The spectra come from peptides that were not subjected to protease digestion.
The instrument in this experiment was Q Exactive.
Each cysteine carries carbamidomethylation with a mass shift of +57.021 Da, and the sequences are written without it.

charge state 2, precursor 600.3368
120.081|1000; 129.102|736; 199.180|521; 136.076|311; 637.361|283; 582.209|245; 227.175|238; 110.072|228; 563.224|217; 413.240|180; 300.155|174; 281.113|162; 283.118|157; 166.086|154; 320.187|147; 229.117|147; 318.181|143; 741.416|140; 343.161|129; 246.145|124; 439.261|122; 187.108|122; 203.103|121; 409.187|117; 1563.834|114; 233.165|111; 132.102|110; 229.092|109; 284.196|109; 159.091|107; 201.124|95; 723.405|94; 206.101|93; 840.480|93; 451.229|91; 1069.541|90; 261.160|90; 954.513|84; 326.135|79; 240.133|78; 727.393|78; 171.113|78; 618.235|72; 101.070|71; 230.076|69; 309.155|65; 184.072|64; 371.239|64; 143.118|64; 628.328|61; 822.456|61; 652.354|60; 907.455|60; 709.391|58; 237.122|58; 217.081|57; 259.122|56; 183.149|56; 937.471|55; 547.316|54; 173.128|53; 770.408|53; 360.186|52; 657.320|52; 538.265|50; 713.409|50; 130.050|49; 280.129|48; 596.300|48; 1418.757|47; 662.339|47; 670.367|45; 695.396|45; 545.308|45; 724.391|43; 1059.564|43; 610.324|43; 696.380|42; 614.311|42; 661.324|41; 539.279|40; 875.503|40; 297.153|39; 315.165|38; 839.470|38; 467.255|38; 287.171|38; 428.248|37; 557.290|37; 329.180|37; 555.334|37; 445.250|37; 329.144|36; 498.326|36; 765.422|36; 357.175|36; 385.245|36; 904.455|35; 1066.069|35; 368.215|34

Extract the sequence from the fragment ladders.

The precursor, m/z 600.3368 with charge state 2+, has neutral mass 1198.659 Da.

Stepping through the y ions from the C-terminus, beginning from water plus a proton (19.018):
y1 132.102: +113.084 = L/I
y2 246.145: +114.043 = N
y3 360.186: +114.041 = N
MH+ - last y ion: 839.48 = residues left unassigned

Starting from a proton (1.007), the b series reads from the N-terminus:
b2 227.175: +226.168 = a mass that would fit L/I + L/I
b3 284.196: +57.021 = G
b4 413.240: +129.044 = E
b ion 670.367: +257.127 = a gap (could be A + W, or E + K, in either order)
b ion 741.416: +71.049 = A
b ion 840.480: +99.064 = V
b ion 954.513: +114.033 = N
Difference between MH+ less water and the last b ion: 227.14 = a gap (could be A + R, or L/I + N, or Q + V, in either order)

Reading, N- to C-terminus: {226.168}GE{257.127}AVNNL (unresolved stretches are given as masses). Any L could be I.

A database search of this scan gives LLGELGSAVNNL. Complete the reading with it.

226.168 Da is LL, whose residues add up to 226.168.
257.127 Da is LGS, whose residues add up to 257.138.
Whole peptide: calculated 1198.656 Da, measured 1198.659.

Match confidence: high
Peaks accounted for: y1 = 132.102, a2 = 199.180, b2 = 227.175, y2-NH3 = 229.117, y2 = 246.145, b3 = 284.196, internal-LGE = 300.155, internal-GSAV = 315.165, internal-LGSA = 329.180, y3-NH3 = 343.161, internal-GELG = 357.175, y3 = 360.186, a4 = 385.245, b4 = 413.240, b7-H2O = 652.354, y7-NH3 = 657.320, b7 = 670.367, b8-H2O = 723.405, b8 = 741.416, y8-NH3 = 770.408, b9 = 840.480, b10 = 954.513, y11-NH3 = 1069.541